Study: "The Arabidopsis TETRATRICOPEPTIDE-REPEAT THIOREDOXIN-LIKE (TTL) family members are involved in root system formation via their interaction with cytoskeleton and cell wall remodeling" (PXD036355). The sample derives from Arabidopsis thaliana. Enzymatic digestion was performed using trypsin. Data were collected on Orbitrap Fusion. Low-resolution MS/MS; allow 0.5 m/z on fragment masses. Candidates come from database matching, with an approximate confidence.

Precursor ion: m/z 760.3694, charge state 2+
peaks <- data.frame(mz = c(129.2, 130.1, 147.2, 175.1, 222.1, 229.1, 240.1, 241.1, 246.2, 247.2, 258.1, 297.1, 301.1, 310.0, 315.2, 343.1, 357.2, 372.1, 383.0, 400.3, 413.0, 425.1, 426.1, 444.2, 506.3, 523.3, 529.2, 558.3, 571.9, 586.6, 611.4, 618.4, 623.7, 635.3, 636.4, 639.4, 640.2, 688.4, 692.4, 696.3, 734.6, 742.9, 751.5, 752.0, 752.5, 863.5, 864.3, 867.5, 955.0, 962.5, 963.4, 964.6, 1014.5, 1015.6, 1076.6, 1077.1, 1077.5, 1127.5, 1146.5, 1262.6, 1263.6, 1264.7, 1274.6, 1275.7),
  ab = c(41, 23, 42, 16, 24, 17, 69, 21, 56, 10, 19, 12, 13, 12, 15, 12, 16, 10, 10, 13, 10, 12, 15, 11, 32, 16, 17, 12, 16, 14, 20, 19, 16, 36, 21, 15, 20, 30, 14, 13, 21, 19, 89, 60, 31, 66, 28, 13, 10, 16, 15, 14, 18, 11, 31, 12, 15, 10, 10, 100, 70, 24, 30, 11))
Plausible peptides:
- EKGENVEVEMEVK | 0.99
Chemical formula: C63H106N16O25S; Monoisotopic mass: 1518.7236 Da; Precursor error: +0.4 ppm; Share of listed intensity explained: 57%; Cleavages seen: 9 of 12; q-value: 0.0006; Order not fixed by the main ion series: E1-K2, E7-V8, M10-E11
Peaks accounted for:
m/z 129.2: y1-H2O
m/z 147.2: y1
m/z 240.1: b2-H2O
m/z 246.2: y2
m/z 258.1: b2
m/z 315.2: b3
m/z 357.2: y3-H2O
m/z 444.2: b4
m/z 506.3: y4
m/z 558.3: b5
m/z 635.3: y5
m/z 639.4: b6-H2O
m/z 640.2: b6-NH3
m/z 751.5: p-H2O^2
m/z 863.5: y7
m/z 864.3: y7 iso1
m/z 867.5: b8-H2O
m/z 962.5: y8
m/z 1014.5: b9
m/z 1015.6: b9 iso1
m/z 1076.6: y9
m/z 1127.5: b10-H2O
m/z 1262.6: y11
m/z 1263.6: y11 iso1
m/z 1274.6: b11
m/z 1275.7: b11 iso1